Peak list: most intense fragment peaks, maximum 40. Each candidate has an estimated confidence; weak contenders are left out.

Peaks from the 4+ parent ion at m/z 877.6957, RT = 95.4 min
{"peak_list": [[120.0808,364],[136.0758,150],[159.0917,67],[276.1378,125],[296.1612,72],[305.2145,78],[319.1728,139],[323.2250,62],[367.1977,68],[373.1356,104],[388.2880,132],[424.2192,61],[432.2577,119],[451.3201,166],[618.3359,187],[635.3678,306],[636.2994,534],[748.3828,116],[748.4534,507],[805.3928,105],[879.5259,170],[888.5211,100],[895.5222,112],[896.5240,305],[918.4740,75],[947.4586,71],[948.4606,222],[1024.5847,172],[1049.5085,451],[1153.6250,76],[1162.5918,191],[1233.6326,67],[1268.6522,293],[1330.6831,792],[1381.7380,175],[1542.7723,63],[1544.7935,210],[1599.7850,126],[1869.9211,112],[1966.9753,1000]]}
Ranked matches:
* (tmtpro)-KSDLFQEDLYPPTAGPDPALTAEEWLSGR: 0.60
* K(tmtpro)SDLFQEDLYPPTAGPDPALTAEEWLSGR: 0.25
Localization is not certain.
Assignments for the leading candidate: 120.0808 Imm-F | 136.0758 Imm-Y | 159.0917 Imm-W | 296.1612 int PPT | 305.2145 whole tag | 319.1728 y3+ | 367.1977 int PPTA | 373.1356 int QED | 424.2192 int PPTAG | 432.2577 y4+ | 618.3359 y5+ | 635.3678 b3+ | 748.4534 b4+ | 895.5222 b5+ | 947.4586 y8+

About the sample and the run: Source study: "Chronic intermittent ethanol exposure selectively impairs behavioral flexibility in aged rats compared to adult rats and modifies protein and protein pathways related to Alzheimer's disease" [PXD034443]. Source species: Rattus norvegicus. Sample details: material: hippocampus; time: young adult (8 weeks old at start); tmt mix: ethanol gavage and water gavage rats; fraction: 16. For digestion, trypsin was used. For these measurements the instrument was Q Exactive HF.